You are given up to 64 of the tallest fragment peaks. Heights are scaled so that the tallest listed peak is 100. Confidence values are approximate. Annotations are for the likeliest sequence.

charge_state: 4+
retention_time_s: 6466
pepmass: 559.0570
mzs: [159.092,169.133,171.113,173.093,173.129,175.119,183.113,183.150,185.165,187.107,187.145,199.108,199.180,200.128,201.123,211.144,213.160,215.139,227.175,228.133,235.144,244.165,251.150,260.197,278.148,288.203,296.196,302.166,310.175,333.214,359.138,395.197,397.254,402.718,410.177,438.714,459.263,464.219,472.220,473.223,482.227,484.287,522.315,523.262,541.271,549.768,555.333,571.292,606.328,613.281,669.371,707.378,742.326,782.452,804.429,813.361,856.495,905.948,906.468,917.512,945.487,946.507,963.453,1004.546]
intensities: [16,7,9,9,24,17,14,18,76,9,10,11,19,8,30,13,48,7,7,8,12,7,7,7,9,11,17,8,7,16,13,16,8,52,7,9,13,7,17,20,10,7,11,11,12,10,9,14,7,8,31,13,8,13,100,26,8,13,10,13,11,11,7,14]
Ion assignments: 260.197 (y2) | 397.254 (y3) | 484.287 (y4) | 555.333 (y5) | 669.371 (y6) | 782.452 (y7) | 905.948 (y17^2) | 213.160 (b2) | 945.487 (y18-H2O^2) | 185.165 (a2) | 410.177 (int(NASH))
Ranking:
* VILPPTIGHADSSYINASHIK	high, 90%
PTMs: none; Monoisotopic mass: 2232.1903 Da; Precursor error: +3.9 ppm; Share of listed intensity explained: 23%; Bonds covered: 8 of 20; Species: Caenorhabditis elegans; Precursor neutral mass: 2232.199 Da; Order not shown by the fragments: V1-I2, L3-P4, P5-Y14, I20-K21

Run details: The study covers Caenorhabditis elegans and Homo sapiens. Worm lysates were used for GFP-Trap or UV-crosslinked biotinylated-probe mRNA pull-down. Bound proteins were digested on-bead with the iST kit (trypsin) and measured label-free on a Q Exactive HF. Proteolysis: trypsin. Precursors were fragmented using HCD; instrument: Q Exactive HF.